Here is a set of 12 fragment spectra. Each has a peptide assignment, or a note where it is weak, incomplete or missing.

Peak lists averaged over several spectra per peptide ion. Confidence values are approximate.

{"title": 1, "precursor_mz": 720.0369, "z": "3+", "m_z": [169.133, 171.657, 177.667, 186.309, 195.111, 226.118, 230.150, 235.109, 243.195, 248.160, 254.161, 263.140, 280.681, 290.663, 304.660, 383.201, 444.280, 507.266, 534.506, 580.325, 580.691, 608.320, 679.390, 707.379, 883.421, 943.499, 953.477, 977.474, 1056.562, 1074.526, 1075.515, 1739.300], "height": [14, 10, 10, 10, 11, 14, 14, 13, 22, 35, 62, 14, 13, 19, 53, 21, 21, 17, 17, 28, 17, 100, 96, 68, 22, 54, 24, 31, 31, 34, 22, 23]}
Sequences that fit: {"PREPQVYTLPPSREEMTK": "very likely"}
Fragment ions: internal PP 195.11, internal PQ 226.12, y2-H2O 230.15, y2 248.16, b2 254.16, internal VY 263.14, b5(2+) 304.66, b3 383.20, a5 580.33, b5 608.32, a6 679.39, b6 707.38, b8-H2O 953.48, y8 977.47, y9 1074.53, y9 iso1 1075.52

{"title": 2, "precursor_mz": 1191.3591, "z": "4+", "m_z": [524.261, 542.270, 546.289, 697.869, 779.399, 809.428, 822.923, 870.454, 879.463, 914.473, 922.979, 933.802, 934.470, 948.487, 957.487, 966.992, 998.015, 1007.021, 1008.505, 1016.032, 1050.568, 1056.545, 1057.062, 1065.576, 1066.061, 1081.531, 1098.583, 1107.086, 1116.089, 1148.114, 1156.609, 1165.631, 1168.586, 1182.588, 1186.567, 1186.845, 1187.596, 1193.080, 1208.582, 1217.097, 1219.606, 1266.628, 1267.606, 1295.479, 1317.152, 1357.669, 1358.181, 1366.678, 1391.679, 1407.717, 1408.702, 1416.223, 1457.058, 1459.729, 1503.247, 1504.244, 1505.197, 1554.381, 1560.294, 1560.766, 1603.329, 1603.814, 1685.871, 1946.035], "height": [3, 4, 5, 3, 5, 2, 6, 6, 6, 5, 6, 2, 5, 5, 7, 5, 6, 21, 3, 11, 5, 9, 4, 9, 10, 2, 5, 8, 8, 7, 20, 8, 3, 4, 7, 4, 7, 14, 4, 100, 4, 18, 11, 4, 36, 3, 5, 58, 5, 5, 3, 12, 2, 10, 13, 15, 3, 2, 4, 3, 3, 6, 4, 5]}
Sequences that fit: {"GVHTFPAVLQSSGLYSLSSVVTVPSSSLGTQTYIC(+57.02)NVNHKPSNTK": "very likely"}
Fragment ions: b5-H2O 524.26, b5 542.27, y5 546.29, b14(2+) 697.87, b15(2+) 779.40, b8 809.43, b16(2+) 822.92, b17-H2O(2+) 870.45, b17(2+) 879.46, b18-NH3(2+) 914.47, b18(2+) 922.98, b19-H2O(2+) 957.49, b20-H2O(2+) 1007.02, b20(2+) 1016.03, b10 1050.57, b21-H2O(2+) 1056.55, b21-NH3(2+) 1057.06, b21(2+) 1065.58, b21(2+) iso1 1066.06, y19(2+) 1081.53, b22-H2O(2+) 1107.09, b22(2+) 1116.09, b23-H2O(2+) 1156.61, b23(2+) 1165.63, y21(2+) 1168.59, parent-H2O(4+) 1186.85, y22-NH3(2+) 1208.58, y22(2+) 1217.10, y23(2+) 1266.63, y24(2+) 1317.15, y25-H2O(2+) 1357.67, y25-NH3(2+) 1358.18, y25(2+) 1366.68, y40(3+) 1407.72, y26(2+) 1416.22, y27(2+) 1459.73, y28(2+) 1503.25, y30(2+) 1603.33, y30(2+) iso1 1603.81

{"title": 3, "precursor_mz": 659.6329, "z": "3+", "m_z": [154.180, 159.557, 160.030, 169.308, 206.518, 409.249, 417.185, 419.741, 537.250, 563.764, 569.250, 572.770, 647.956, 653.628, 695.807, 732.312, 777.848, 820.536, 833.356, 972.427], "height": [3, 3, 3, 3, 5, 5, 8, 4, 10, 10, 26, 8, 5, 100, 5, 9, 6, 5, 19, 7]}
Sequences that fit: {"KVTNMDPADTATYYC(+57.02)AR": "very likely"}
Fragment ions: y6(2+) 417.19, b10(2+) 537.25, b11-H2O(2+) 563.76, y4 569.25, b11(2+) 572.77, parent-H2O(3+) 653.63, y5 732.31, b14-NH3(2+) 777.85, y6 833.36

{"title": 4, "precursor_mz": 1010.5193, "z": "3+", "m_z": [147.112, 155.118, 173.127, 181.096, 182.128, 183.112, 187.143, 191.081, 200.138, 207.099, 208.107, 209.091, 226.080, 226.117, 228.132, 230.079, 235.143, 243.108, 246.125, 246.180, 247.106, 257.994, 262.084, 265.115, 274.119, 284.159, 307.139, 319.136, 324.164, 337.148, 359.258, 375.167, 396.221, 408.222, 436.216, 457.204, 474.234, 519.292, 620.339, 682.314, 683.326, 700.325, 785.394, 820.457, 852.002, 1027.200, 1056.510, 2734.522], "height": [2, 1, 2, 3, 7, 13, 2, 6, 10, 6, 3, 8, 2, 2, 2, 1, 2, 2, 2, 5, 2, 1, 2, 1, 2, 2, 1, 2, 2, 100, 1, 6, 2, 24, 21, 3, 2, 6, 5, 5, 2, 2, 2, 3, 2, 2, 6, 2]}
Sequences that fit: {"E(-18.01)PQVYTLPPSREEMTKNQVSLTC(+57.02)LVK": "very likely"}
Fragment ions: y1 147.11, a2 181.10, b2-H2O 191.08, internal QV-CO 200.14, b2 209.09, internal PQ 226.12, internal QV 228.13, internal NQ 243.11, internal C(+57.02)L-CO 246.13, y2 246.18, internal YT-H2O 247.11, internal TC(+57.02) 262.08, internal YT 265.12, internal C(+57.02)L 274.12, b3-H2O 319.14, b3 337.15, internal LTC(+57.02) 375.17, a4 408.22, b4 436.22, internal TC(+57.02)LV 474.23, y4 519.29, y5 620.34, b6-H2O 682.31, b6-H2O iso1 683.33, b6 700.33, y7 820.46

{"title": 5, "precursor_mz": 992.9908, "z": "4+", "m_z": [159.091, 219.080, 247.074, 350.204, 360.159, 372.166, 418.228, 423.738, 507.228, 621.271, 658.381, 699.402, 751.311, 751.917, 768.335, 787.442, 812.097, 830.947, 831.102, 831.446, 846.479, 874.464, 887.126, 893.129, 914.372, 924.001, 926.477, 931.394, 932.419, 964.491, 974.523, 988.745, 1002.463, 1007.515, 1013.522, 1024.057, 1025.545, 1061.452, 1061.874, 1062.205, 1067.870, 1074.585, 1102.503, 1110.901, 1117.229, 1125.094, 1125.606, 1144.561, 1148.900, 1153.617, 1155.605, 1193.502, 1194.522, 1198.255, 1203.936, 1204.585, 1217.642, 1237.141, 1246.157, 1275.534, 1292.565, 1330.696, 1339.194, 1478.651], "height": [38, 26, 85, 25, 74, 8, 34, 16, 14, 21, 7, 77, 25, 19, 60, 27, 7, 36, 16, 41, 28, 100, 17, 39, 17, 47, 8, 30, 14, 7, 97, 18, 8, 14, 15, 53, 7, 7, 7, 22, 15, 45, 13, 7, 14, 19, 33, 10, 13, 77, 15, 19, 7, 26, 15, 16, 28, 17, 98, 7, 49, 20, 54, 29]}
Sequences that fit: {"DMIFNFYFDVWGQGTTVTVSSASTKGPSVFPLAPSSK": "near certain"}
Fragment ions: immonium W 159.09, a2 219.08, b2 247.07, y7(2+) 350.20, b3 360.16, internal WGQ 372.17, y4 418.23, y8(2+) 423.74, b4 507.23, b5 621.27, y7 699.40, b6-NH3 751.31, y15(2+) 751.92, b6 768.34, y16(2+) 787.44, y25(3+) 812.10, y17(2+) 830.95, y26(3+) 831.10, y26(3+) iso1 831.45, y8 846.48, y18(2+) 874.46, y27(3+) 893.13, b7-NH3 914.37, y19(2+) 924.00, b7 931.39, y29(3+) 964.49, y20(2+) 974.52, parent-NH3(4+) 988.75, y30(3+) 1013.52, y21(2+) 1024.06, b8-NH3 1061.45, y31(3+) 1067.87, y22(2+) 1074.59, y23(2+) 1125.09, y23(2+) iso1 1125.61, y24(2+) 1153.62, b9 1193.50, b9 iso1 1194.52, y34(3+) 1203.94, y25(2+) 1217.64, y26-H2O(2+) 1237.14, y26(2+) 1246.16, b10-NH3 1275.53, b10 1292.57, y27-NH3(2+) 1330.70, y27(2+) 1339.19, b11 1478.65

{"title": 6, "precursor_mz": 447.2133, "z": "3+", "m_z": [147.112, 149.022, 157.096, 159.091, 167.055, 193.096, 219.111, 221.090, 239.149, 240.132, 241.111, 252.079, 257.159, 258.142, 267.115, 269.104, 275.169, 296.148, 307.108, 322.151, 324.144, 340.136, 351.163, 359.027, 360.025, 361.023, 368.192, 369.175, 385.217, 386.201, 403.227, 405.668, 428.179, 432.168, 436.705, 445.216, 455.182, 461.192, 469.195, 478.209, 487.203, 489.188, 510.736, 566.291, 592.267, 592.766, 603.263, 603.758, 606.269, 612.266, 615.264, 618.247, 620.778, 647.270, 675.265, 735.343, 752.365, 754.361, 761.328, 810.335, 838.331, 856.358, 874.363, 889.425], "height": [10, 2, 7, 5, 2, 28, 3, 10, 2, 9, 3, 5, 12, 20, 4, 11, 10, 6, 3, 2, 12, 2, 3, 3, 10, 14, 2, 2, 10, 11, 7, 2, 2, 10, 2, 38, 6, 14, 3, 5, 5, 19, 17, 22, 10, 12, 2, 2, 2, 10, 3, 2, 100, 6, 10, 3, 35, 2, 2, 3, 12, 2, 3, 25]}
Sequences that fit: {"VGYMHWYQQK": "near certain"}
Fragment ions: y1 147.11, b2 157.10, immonium W 159.09, internal GY-CO 193.10, internal GY 221.09, internal MH-CO 241.11, y2-H2O 257.16, y2-NH3 258.14, internal MH 269.10, y2 275.17, internal HW-CO 296.15, internal HW 324.14, y3-H2O 385.22, y3-NH3 386.20, y3 403.23, internal YMH 432.17, y6-NH3(2+) 436.71, y6(2+) 445.22, internal MHW 455.18, internal WYQ 478.21, internal HWY 487.20, internal GYMH 489.19, y7(2+) 510.74, y4 566.29, y8(2+) 592.27, y8(2+) iso1 592.77, internal WYQQ 606.27, y9-NH3(2+) 612.27, internal HWYQ 615.26, internal YMHW 618.25, y9(2+) 620.78, y5-NH3 735.34, y5 752.37, y6 889.43

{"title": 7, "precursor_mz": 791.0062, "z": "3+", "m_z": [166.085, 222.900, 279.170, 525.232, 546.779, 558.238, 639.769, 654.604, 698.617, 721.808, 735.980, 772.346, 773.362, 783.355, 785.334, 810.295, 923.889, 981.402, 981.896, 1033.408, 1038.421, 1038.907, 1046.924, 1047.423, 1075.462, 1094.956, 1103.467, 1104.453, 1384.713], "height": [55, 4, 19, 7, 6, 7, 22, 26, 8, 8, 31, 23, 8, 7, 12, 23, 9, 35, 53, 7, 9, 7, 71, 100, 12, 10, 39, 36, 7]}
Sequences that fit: {"VTNM(+15.99)DPADTATYYC(+57.02)ARDMIF": "likely", "VTNMDP(+15.99)ADTATYYC(+57.02)ARDMIF": "long shot", "VTNMDPADTATYYC(+57.02)ARDM(+15.99)IF": "long shot"}
Fragment ions, assuming the first: y1 166.09, y2 279.17, y4 525.23, parent-NH3(3+) 785.33, b16(2+) 923.89, b17(2+) 981.40, b17(2+) iso1 981.90, b18-NH3(2+) 1038.42, b18-NH3(2+) iso1 1038.91, b18(2+) 1046.92, b18(2+) iso1 1047.42, y8 1075.46, b19-NH3(2+) 1094.96, b19(2+) 1103.47

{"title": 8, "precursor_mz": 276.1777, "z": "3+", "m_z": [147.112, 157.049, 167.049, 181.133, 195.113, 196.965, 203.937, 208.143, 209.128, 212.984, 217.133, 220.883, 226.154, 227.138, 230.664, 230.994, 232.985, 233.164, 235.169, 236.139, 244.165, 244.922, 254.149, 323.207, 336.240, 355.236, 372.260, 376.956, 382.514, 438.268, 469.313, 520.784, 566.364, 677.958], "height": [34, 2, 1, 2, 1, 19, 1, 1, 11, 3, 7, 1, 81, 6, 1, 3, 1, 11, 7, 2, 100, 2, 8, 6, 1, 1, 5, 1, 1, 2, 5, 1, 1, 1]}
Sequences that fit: {"LFPPKPK": "near certain"}
Fragment ions: y1 147.11, internal PP 195.11, y2-H2O 226.15, y2-NH3 227.14, a2 233.16, y2 244.17, internal PPK 323.21, y3-NH3 355.24, y3 372.26, y4 469.31, y5 566.36

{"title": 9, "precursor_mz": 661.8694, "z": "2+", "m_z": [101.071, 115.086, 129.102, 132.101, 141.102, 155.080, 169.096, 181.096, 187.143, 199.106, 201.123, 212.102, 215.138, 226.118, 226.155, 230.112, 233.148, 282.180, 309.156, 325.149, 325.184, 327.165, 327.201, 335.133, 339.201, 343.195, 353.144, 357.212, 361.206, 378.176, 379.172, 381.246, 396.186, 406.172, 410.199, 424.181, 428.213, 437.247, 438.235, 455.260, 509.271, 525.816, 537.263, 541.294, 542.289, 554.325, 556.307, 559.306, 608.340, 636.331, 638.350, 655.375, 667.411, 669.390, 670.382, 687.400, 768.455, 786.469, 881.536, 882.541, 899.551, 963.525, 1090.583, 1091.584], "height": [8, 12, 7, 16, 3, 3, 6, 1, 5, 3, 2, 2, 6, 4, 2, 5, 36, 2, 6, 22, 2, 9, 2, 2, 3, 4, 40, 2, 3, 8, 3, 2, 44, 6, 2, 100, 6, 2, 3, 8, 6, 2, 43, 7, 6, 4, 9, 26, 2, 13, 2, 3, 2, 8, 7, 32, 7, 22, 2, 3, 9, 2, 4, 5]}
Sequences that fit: {"E(-18.01)SGPALVKPTQTL": "near certain"}
Fragment ions: immonium Q 101.07, y1 132.10, internal PA-CO 141.10, internal GP 155.08, internal PA 169.10, internal PT-H2O 181.10, internal PT 199.11, internal TQ-H2O 212.10, y2-H2O 215.14, internal GPA 226.12, internal KP 226.16, internal TQ 230.11, y2 233.15, internal PAL 282.18, internal PTQ-H2O 309.16, a4 325.15, internal PTQ 327.17, internal KPT 327.20, b4-H2O 335.13, internal GPAL 339.20, y3-H2O 343.20, b4 353.14, y3 361.21, internal PALV 381.25, a5 396.19, b5-H2O 406.17, b5 424.18, internal PTQT 428.21, internal KPTQ 455.26, a6 509.27, y10-NH3(2+) 525.82, b6 537.26, y5-H2O 541.29, y11-NH3(2+) 554.33, y5 559.31, a7 608.34, b7 636.33, y6-H2O 669.39, y6-H2O iso1 670.38, y6 687.40, y7-H2O 768.46, y7 786.47, y8-H2O 881.54, y8 899.55, b11 1090.58, b11 iso1 1091.58

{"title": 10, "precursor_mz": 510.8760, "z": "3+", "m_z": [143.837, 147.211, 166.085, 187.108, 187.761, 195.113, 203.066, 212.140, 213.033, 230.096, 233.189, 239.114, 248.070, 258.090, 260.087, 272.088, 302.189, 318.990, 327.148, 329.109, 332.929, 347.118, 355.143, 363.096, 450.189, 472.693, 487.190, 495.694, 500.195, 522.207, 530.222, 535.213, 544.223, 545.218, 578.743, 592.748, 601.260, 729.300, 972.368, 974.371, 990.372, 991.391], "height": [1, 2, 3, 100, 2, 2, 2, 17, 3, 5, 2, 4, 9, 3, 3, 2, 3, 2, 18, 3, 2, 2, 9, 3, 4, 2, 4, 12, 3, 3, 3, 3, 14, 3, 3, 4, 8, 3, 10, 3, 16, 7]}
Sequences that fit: {"SC(+57.02)DKTHTC(+57.02)PPC(+57.02)PA": "near certain"}
Fragment ions: y2 187.11, internal PP 195.11, internal C(+57.02)P-CO 230.10, internal TH 239.11, b2 248.07, internal C(+57.02)P 258.09, internal C(+57.02)PP 355.14, b3 363.10, b8-NH3(2+) 487.19, b8(2+) 495.69, internal THTC(+57.02) 500.20, b9-H2O(2+) 535.21, b9(2+) 544.22, b10(2+) 592.75, b6 729.30, b8-H2O 972.37, b8 990.37, b8 iso1 991.39

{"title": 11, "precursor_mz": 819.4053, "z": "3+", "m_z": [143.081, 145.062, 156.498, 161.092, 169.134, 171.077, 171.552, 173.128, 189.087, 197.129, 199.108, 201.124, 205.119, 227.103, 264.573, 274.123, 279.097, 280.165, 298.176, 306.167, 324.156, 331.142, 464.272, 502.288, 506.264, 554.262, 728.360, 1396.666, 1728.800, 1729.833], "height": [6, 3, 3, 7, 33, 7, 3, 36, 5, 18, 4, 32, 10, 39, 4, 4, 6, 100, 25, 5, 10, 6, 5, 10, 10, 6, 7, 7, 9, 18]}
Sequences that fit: {"STSGGTAALGC(+57.02)LVKDYFPEPVTVS": "toss-up"}
Fragment ions: a2 161.09, b2-H2O 171.08, b2 189.09, y2 205.12, y3 306.17, y5 502.29, b17 1728.80

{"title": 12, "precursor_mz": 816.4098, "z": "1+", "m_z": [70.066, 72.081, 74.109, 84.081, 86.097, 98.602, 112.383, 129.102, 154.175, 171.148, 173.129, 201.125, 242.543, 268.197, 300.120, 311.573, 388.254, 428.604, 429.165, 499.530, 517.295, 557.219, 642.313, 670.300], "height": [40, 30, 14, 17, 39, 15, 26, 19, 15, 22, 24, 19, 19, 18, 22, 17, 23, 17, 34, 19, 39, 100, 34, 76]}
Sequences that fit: {"PSDEQLK": "near certain"}
Fragment ions: immonium P 70.07, immonium K-NH3 84.08, immonium L/I 86.10, y1-H2O 129.10, b3 300.12, y3 388.25, b4 429.17, y4 517.30, b5 557.22, a6 642.31, b6 670.30

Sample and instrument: Tandem mass spectra were obtained by HCD.